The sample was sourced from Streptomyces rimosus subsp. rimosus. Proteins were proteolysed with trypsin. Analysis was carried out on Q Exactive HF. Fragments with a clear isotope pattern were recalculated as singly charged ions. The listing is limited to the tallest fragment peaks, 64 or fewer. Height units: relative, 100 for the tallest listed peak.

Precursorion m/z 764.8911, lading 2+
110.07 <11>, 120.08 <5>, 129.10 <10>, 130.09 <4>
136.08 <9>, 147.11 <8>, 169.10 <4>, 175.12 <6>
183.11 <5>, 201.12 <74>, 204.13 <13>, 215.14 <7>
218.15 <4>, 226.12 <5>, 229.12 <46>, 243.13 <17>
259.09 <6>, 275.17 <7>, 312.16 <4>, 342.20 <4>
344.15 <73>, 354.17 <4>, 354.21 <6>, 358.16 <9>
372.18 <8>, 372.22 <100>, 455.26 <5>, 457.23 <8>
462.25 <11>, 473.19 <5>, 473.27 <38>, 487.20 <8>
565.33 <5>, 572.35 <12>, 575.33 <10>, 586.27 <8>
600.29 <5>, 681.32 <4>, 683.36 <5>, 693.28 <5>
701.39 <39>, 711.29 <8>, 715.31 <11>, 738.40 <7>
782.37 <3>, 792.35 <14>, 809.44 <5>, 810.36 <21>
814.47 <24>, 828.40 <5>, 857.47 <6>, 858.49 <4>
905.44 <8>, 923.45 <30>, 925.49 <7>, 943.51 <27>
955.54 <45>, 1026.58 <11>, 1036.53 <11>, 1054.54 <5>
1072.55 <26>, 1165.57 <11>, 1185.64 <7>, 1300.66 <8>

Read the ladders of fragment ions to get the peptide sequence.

Precursor m/z 764.8911 at 2+ works out to 1527.768 Da neutral mass.

y series (read from the C-terminus; start 19.018, water plus a proton):
y1 147.11: +128.09 = K
y2 204.13: +57.02 = G
y3 275.17: +71.04 = A
y4 372.22: +97.05 = P
y5 473.27: +101.05 = T
y7 701.39: +228.12 = a gap consistent with D + L/I, or E + V
y8 814.47: +113.08 = L/I
y9 943.51: +129.04 = E
y10 1072.55: +129.04 = E
y11 1185.64: +113.09 = L/I
y12 1300.66: +115.02 = D
Mass difference, last y ion to MH+: 228.11 = a gap consistent with D + L/I, or E + V

Take a proton (1.007) as the start and read the b series from the N-terminus:
b2 229.12: +228.11 = a gap consistent with D + L/I, or E + V, or M + P
b3 344.15: +115.03 = D
b4 457.23: +113.08 = L/I
b5 586.27: +129.04 = E
b6 715.31: +129.04 = E
b7 828.40: +113.09 = L/I

Together the steps give [228.11 Da]DLEEL[228.12 Da]TPAGK, with each open stretch written as its mass. L stands for leucine or isoleucine, which have the same mass.

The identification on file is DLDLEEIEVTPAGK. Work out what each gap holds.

The gap of 228.11 is DL, calculated 228.111.
The gap of 228.12 is EV, calculated 228.111.
Its calculated mass is 1527.767 Da, and the precursor gives 1527.768.

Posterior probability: 99%
Annotated peaks: 129.10: y1-H2O, 130.09: y1-NH3, 147.11: y1, 169.10: internal PA, 201.12: a2, 204.13: y2, 215.14: internal LE-CO, 226.12: internal PAG, 229.12: b2, 243.13: internal LE, 259.09: internal EE, 275.17: y3, 342.20: internal LDL, 344.15: b3, 354.17: internal LEE-H2O, 354.21: y4-H2O, 358.16: internal DLE, 372.18: internal LEE, 372.22: y4, 455.26: y5-H2O, 457.23: b4, 473.27: y5, 487.20: internal DLEE, 586.27: b5, 701.39: y7, 715.31: b6, 814.47: y8, 828.40: b7, 943.51: y9, 1054.54: y10-H2O, 1072.55: y10, 1185.64: y11, 1300.66: y12